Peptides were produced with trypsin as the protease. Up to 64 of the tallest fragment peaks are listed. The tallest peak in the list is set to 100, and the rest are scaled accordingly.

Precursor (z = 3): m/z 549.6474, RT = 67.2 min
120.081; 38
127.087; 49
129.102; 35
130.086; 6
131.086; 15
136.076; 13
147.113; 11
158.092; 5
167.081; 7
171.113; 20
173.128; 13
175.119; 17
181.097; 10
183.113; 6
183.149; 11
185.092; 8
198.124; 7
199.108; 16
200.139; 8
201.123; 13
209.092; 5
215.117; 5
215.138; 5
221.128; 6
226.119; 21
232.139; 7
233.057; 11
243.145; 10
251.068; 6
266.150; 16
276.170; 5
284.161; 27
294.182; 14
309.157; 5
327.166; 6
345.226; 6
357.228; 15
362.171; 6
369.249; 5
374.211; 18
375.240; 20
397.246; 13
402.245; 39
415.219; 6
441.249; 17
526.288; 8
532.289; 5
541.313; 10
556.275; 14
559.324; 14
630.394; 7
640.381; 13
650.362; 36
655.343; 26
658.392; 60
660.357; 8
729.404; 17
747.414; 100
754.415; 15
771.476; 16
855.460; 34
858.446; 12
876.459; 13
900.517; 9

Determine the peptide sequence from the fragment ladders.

The precursor at m/z 549.6474 with charge 3+ has a neutral mass of 1645.920 Da.

The y ions, taken from the C-terminus, build up from water plus a proton (19.018):
y1 175.119: +156.101 = R
y2 232.139: +57.020 = G
y3 345.226: +113.087 = L/I
y4 402.245: +57.019 = G
y6 650.362: +248.117 = possibly F + T
y7 747.414: +97.052 = P
y8 876.459: +129.045 = E
MH+ - last y ion: 770.47 = an unread stretch

Stepping through the b ions from the N-terminus, beginning from a proton (1.007):
b2 276.170: +275.163 = possibly F + K
b3 375.240: +99.070 = V
b5 559.324: +184.084 = possibly P + S
b6 658.392: +99.068 = V
b7 771.476: +113.084 = L/I
b8 900.517: +129.041 = E

What the steps support is [gap 275.163]V[gap 184.084]VLEP[gap 248.117]GLGR; they leave the rest open. Each L may be isoleucine.

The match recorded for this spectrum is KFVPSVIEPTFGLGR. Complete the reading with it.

KF accounts for the 275.163 gap (calc. 275.163).
PS accounts for the 184.084 gap (calc. 184.085).
TF accounts for the 248.117 gap (calc. 248.116).
Total: 1645.919 Da calculated, 1645.920 Da from the precursor.

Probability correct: 99%
Labelled peaks:
747.41	y7
658.39	b6
402.25	y4
120.08	Imm-F
650.36	y6
284.16	internal-VPS
171.11	internal-GL
375.24	b3
374.21	y7(2+)
729.40	y7-H2O
175.12	y1
199.11	internal-PT
771.48	b7
266.15	internal-VPS-H2O
357.23	b3-H2O
559.32	b5
876.46	y8
640.38	b6-H2O
397.25	internal-PSVI
858.45	y8-H2O
541.31	b5-H2O
181.10	internal-PT-H2O
900.52	b8
185.09	internal-PS
526.29	internal-PSVIE
232.14	y2
630.39	a6
167.08	internal-PS-H2O
345.23	y3
158.09	y1-NH3
276.17	b2
532.29	y5-NH3